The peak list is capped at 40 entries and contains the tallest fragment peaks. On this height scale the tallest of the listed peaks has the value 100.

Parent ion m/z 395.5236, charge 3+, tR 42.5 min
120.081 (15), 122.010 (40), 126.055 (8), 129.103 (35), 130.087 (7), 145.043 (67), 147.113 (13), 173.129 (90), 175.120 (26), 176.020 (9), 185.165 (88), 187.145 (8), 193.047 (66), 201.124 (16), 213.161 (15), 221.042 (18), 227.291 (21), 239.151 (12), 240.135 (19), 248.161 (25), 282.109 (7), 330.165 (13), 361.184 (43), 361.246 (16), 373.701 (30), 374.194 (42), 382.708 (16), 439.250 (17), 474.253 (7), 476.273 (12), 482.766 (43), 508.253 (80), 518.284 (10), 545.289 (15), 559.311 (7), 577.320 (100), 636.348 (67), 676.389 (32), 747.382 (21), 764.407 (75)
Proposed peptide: C[Methylthio]ASIQKFGER
Probability: 0.50
Not ruled out: C[Methylthio]ASLQKFGER [0.50]
I/L variants: identical fragment masses.
Observed mass: 1183.549 Da
Annotated peaks, assuming the first:
120.08 → Imm-F
122.01 → a1
173.13 → internal SI-CO
175.12 → y1
193.05 → a2
201.12 → internal SI
221.04 → b2
361.18 → y3
373.70 → y6-H2O^2
374.19 → y6-NH3^2
382.71 → y6^2
439.25 → y7^2
474.25 → y8-NH3^2
482.77 → y8^2
508.25 → y4
518.28 → y9^2
636.35 → y5
747.38 → y6-NH3
764.41 → y6

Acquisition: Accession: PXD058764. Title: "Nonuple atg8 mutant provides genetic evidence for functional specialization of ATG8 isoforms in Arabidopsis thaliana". The sample was prepared from Arabidopsis thaliana. Conditions of this sample: strain: Col-0; material: seedlings, 7-day-old; extract: streptavidin pull-down of biotinylated proteins, on-bead trypsin digest. Proteolytic enzyme: trypsin. Tandem mass spectra were obtained on Orbitrap Exploris 480 by means of HCD fragmentation.